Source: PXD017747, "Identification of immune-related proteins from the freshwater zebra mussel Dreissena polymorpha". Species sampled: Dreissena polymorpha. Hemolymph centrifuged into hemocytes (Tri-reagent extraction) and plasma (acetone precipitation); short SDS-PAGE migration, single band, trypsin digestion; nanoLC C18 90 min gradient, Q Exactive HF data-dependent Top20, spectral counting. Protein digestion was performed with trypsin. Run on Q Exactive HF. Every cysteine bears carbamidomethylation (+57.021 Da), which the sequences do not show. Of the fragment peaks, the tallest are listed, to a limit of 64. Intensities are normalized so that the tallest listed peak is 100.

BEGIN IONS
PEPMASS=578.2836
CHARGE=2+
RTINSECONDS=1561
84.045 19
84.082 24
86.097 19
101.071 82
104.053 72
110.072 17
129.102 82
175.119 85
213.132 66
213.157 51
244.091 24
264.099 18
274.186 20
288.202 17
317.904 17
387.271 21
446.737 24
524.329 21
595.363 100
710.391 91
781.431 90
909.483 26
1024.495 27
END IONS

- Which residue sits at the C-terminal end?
  R, that is, arginine.

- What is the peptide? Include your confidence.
  MDQADAHIVR
Confidence: 0.99

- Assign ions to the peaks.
  Imm-Q-NH3 84.045, Imm-L/I 86.097, Imm-Q 101.071, Imm-M 104.053, Imm-H 110.072, y(1) 175.119, IV internal 213.157, DQ internal 244.091, y(2) 274.186, y(3) 387.271, y(8)-NH3^2 446.737, y(4) 524.329, y(5) 595.363, y(6) 710.391, y(7) 781.431, y(8) 909.483